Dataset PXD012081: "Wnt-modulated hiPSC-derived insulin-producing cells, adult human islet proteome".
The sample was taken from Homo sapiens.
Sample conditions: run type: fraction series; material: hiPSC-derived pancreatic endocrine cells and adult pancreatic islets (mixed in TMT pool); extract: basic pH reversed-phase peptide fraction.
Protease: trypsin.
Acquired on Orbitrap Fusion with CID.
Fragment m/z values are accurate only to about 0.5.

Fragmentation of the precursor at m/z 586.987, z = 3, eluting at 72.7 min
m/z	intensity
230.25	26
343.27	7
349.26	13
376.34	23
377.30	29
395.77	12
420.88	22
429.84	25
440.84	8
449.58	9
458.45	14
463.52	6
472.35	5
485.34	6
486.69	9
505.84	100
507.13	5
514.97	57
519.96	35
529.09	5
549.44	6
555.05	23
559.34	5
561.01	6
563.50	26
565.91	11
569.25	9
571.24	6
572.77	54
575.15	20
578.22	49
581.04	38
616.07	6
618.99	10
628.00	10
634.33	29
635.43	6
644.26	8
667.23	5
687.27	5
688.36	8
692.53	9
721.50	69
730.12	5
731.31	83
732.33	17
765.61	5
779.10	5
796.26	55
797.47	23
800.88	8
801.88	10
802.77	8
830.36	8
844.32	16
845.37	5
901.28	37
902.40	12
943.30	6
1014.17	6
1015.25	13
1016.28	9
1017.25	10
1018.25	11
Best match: [TMT6plex]-LLC[Carbamidomethyl]DIGHSEEK[TMT6plex] [99%]
Modifications: a TMT 6/10/11-plex tag on the N-terminus, carbamidomethylation on C3 and a TMT 6/10/11-plex tag on K11; Calculated mass: 1757.9388 Da; Matched intensity: 49%; Bond coverage: 9 of 10; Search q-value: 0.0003; From protein: Rapamycin-insensitive companion of mTOR (RICTOR, Q6R327); Position in protein: 66-76
Identified fragments:
- 343.27: b_1
- 376.34: y_1
- 429.84: y_5^2+
- 458.45: y_6^2+
- 514.97: y_7^2+
- 519.96: b_7^2+
- 563.50: b_8^2+ or y_8-18^2+
- 572.77: y_8^2+
- 581.04: p-18^3+
- 618.99: b_9-18^2+
- 628.00: b_9^2+
- 634.33: y_3
- 635.43: y_3 iso1
- 692.53: b_10^2+
- 721.50: y_4
- 731.31: b_4
- 732.33: b_4 iso1
- 844.32: b_5
- 845.37: b_5 iso1
- 901.28: b_6
- 902.40: b_6 iso1